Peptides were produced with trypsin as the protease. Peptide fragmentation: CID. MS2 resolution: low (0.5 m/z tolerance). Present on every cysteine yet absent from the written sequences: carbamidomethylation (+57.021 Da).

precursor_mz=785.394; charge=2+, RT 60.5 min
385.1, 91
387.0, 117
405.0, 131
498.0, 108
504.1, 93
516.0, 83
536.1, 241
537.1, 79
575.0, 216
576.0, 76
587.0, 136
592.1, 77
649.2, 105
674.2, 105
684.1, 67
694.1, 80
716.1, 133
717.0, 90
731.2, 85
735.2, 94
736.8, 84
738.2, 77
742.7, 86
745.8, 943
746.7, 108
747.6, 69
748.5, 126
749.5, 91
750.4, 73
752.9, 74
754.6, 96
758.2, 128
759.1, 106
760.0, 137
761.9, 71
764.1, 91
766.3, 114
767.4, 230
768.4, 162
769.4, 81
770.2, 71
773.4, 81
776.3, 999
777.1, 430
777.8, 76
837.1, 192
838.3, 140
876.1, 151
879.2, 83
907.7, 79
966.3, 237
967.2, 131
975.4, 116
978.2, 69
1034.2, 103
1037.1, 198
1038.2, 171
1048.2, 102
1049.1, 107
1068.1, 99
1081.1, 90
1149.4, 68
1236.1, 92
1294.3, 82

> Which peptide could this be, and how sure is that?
{"QFGSLAEYVAVEEK": 0.99}

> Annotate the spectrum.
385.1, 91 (?)
387.0, 117 (?)
405.0, 131 (y3)
498.0, 108 (?)
504.1, 93 (y4)
516.0, 83 (b5-17)
536.1, 241 (?)
537.1, 79 (?)
575.0, 216 (y5)
576.0, 76 (?)
587.0, 136 (b6-17)
592.1, 77 (?)
649.2, 105 (?)
674.2, 105 (y6)
684.1, 67 (?)
694.1, 80 (?)
716.1, 133 (b7-17)
717.0, 90 (?)
731.2, 85 (?)
735.2, 94 (?)
736.8, 84 (?)
738.2, 77 (?)
742.7, 86 (?)
745.8, 943 (?)
746.7, 108 (?)
747.6, 69 (?)
748.5, 126 (?)
749.5, 91 (?)
750.4, 73 (?)
752.9, 74 (?)
754.6, 96 (?)
758.2, 128 (?)
759.1, 106 (?)
760.0, 137 (?)
761.9, 71 (?)
764.1, 91 (?)
766.3, 114 (?)
767.4, 230 (?)
768.4, 162 (?)
769.4, 81 (?)
770.2, 71 (?)
773.4, 81 (?)
776.3, 999 (precursor-18^2)
777.1, 430 (?)
777.8, 76 (?)
837.1, 192 (y7)
838.3, 140 (?)
876.1, 151 (?)
879.2, 83 (b8-17)
907.7, 79 (?)
966.3, 237 (y8)
967.2, 131 (y8+i)
975.4, 116 (?)
978.2, 69 (b9-17)
1034.2, 103 (?)
1037.1, 198 (y9)
1038.2, 171 (?)
1048.2, 102 (b10-18)
1049.1, 107 (?)
1068.1, 99 (?)
1081.1, 90 (?)
1149.4, 68 (?)
1236.1, 92 (?)
1294.3, 82 (b12 or y12)

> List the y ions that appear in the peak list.
y3, y4, y5, y6, y7, y8 and y9.

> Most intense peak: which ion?
m/z 776.3 = precursor-18^2; the whole peptide after loss of water.

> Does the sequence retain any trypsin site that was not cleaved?
No missed cleavages.

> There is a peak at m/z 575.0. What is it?
Assignment for m/z 575.0: y5, i.e. the last 5 residues (AVEEK), charge 1+.